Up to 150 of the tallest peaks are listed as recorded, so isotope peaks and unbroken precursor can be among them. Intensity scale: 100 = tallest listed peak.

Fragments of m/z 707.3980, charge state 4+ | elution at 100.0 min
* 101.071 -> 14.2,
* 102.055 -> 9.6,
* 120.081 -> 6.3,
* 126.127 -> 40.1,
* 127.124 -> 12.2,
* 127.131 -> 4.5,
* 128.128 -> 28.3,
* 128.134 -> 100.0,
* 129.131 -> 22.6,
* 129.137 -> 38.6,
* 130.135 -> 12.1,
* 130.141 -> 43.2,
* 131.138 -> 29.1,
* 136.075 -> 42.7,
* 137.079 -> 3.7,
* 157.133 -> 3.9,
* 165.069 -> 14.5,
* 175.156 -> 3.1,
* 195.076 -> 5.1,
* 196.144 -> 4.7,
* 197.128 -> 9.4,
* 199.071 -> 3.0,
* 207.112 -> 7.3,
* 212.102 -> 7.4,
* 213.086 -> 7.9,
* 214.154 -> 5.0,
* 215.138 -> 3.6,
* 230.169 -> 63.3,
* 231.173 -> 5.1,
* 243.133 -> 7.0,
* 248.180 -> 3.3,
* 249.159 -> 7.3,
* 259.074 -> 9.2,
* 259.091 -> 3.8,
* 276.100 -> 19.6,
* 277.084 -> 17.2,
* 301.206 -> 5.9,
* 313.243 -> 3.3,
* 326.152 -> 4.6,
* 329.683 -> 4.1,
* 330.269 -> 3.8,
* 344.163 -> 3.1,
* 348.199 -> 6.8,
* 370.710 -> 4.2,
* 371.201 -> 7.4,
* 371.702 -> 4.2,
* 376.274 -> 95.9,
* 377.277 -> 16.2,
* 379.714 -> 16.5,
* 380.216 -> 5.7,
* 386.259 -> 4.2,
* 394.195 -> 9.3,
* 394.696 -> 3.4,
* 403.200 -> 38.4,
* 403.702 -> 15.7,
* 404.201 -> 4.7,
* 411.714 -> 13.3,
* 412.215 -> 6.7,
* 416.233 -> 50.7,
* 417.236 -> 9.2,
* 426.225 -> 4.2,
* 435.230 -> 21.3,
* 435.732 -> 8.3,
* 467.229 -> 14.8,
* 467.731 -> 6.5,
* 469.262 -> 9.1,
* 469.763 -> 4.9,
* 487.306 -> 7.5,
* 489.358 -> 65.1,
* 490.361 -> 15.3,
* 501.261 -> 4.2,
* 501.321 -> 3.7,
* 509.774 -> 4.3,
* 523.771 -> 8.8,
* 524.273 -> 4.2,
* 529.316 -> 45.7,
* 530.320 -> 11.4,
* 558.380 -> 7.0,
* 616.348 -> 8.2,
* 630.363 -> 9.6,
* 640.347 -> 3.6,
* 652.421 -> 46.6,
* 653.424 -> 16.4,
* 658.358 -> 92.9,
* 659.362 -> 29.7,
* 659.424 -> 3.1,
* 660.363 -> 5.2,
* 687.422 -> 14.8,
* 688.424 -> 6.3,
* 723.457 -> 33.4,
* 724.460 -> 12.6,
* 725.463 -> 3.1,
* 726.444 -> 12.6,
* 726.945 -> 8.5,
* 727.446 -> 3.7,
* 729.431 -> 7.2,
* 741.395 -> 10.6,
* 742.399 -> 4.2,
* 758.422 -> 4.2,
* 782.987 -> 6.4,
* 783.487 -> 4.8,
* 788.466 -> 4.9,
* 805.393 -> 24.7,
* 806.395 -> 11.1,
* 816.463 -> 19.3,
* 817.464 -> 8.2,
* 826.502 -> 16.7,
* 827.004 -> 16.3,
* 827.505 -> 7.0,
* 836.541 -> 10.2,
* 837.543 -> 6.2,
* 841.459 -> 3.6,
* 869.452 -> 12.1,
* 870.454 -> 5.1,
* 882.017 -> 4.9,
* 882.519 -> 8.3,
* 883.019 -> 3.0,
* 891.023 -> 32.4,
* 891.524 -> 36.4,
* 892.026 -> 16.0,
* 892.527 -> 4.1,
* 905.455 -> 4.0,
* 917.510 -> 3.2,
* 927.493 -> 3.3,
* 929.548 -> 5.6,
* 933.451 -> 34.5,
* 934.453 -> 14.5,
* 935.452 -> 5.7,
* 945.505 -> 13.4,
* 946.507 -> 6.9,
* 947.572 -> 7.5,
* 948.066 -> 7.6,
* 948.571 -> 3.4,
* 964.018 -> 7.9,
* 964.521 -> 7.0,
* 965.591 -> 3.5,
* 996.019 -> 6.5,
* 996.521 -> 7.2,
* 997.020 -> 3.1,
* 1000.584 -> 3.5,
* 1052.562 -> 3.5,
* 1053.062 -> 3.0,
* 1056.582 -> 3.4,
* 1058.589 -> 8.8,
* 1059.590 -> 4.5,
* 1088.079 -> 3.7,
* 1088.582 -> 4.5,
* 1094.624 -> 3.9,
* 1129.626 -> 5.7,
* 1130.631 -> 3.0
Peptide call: [+229.1629]-ADLEM[+15.9949]QIESLK[+229.1629]EELAYLK[+229.1629]
Confidence in the match: 0.99
Other contenders: none in contention
Formula: C118[13C]12H215N24[15N]3O39S
Theoretical neutral mass: 2825.5705 Da
Precursor mass error: -2.7 ppm
Bond coverage: 17 of 17
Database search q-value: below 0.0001
Stretches of unproven order: none
Interpreted peaks: 101.07 -> imm. Q | 102.06 -> imm. E | 126.13 -> reporter ion | 127.12 -> reporter ion | 127.13 -> reporter ion | 128.13 -> reporter ion | 128.13 -> reporter ion | 129.13 -> reporter ion | 129.14 -> reporter ion | 130.14 -> reporter ion | 130.14 -> reporter ion | 131.14 -> reporter ion | 136.08 -> imm. Y | 137.08 -> imm. Y 13C | 215.14 -> internal LE-CO | 230.17 -> intact tag | 231.17 -> intact tag 13C | 243.13 -> internal LE | 259.07 -> internal EM[+15.9949]-H2O | 259.09 -> internal EE | 276.10 -> internal M[+15.9949]Q | 277.08 -> internal EM[+15.9949] | 301.21 -> b1 | 376.27 -> y1 | 377.28 -> y1 13C | 416.23 -> b2 | 417.24 -> b2 13C | 487.31 -> internal K[+229.1629]E | 489.36 -> y2 | 490.36 -> y2 13C | 501.32 -> a3 | 529.32 -> b3 | 530.32 -> b3 13C | 558.38 -> internal SLK[+229.1629] | 616.35 -> internal K[+229.1629]EE | 630.36 -> a4 | 640.35 -> b4-H2O | 652.42 -> y3 | 653.42 -> y3 13C | 658.36 -> b4 | 659.36 -> b4 13C | 660.36 -> b4 13C2 | 687.42 -> internal ESLK[+229.1629] | 688.42 -> internal ESLK[+229.1629] 13C | 723.46 -> y4 | 724.46 -> y4 13C | 725.46 -> y4 13C2 | 726.44 -> y8++ | 726.95 -> y8++ 13C | 727.45 -> y8++ 13C2 | 729.43 -> internal LK[+229.1629]EE | 741.40 -> b5-CH4SO | 742.40 -> b5-CH4SO 13C | 782.99 -> y9++ | 783.49 -> y9++ 13C | 805.39 -> b5 | 806.40 -> b5 13C | 826.50 -> y10++ | 827.00 -> y10++ 13C | 827.51 -> y10++ 13C2 | 836.54 -> y5 | 837.54 -> y5 13C | 869.45 -> b6-CH4SO | 870.45 -> b6-CH4SO 13C | 882.02 -> y11-H2O++ | 882.52 -> y11-H2O++ 13C | 883.02 -> y11-H2O++ 13C2 | 891.02 -> y11++ | 891.52 -> y11++ 13C | 892.03 -> y11++ 13C2 | 892.53 -> y11++ 13C3 | 905.46 -> a6 | 933.45 -> b6 | 934.45 -> b6 13C | 935.45 -> b6 13C2 | 947.57 -> y12++ | 948.07 -> y12++ 13C | 948.57 -> y12++ 13C2 | 965.59 -> y6 | 996.02 -> b13++ | 996.52 -> b13++ 13C | 997.02 -> b13++ 13C2 | 1052.56 -> b14++ | 1053.06 -> b14++ 13C | 1088.08 -> b15++ | 1088.58 -> b15++ 13C | 1094.62 -> y7

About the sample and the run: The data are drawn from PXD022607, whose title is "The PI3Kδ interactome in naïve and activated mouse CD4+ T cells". The analysed material came from Mus musculus. Sample details: material: CD4+ T cell blasts; extract: streptavidin affinity purification; mixed: p110δ-AviTag vs control pull-down, unstimulated vs TCR-stimulated. Proteolysis: trypsin. Fragmentation: HCD; instrument: Q Exactive Plus.